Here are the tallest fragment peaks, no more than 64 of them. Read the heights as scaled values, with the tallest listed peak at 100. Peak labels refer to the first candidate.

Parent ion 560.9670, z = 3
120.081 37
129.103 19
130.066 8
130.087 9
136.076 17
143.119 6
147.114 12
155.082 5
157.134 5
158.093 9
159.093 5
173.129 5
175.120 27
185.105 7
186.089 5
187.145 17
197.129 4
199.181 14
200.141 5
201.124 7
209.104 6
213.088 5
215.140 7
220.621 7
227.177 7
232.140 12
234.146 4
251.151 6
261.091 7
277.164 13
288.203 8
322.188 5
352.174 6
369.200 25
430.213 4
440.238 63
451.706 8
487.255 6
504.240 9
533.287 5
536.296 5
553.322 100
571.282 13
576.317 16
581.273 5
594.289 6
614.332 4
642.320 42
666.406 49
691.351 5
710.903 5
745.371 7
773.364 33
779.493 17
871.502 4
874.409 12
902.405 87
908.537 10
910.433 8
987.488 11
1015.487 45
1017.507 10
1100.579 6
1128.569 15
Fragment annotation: 175.120 y1 | 232.140 y2 | 369.200 y3 | 185.105 y3 2+ | 440.238 y4 | 220.621 y4 2+ | 553.322 y5 | 277.164 y5 2+ | 666.406 y6 | 779.493 y7 | 908.537 y8 | 571.282 b5 | 642.320 b6 | 773.364 b7 | 902.405 b8 | 451.706 b8 2+ | 1015.487 b9 | 1128.569 b10 | 158.093 y1-NH3 | 352.174 y3-NH3 | 536.296 y5-NH3 | 745.371 b14-NH3 2+ | 874.409 a8 | 987.488 a9 | 1100.579 a10 | 199.181 internal-LI-CO | 209.104 internal-AH | 227.177 internal-LI | 261.091 internal-ME | 322.188 internal-IAH
Peptide matches:
  ARVDEAMELIIAHGR [99%]
Modified residues: none
Calculated mass: 1679.8777 Da
Matched intensity: 70%
Bonds covered: 10 of 14
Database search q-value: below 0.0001
From protein: E3 ubiquitin-protein ligase UBR5 (UBR5, O95071)

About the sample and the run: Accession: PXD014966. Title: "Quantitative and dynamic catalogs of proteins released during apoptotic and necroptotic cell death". Sample source (organism): Homo sapiens. The study maps proteins released by human myeloid cells undergoing TNF-induced apoptosis or necroptosis using label-free proteomics in time-course experiments. These runs are total proteomes of cells treated with vehicle, a caspase inhibitor, or TNF plus a SMAC mimetic for 1 to 7 hours. Recorded for this sample: time: 7 h; method: label-free. Digest: trypsin. Fragmented by HCD.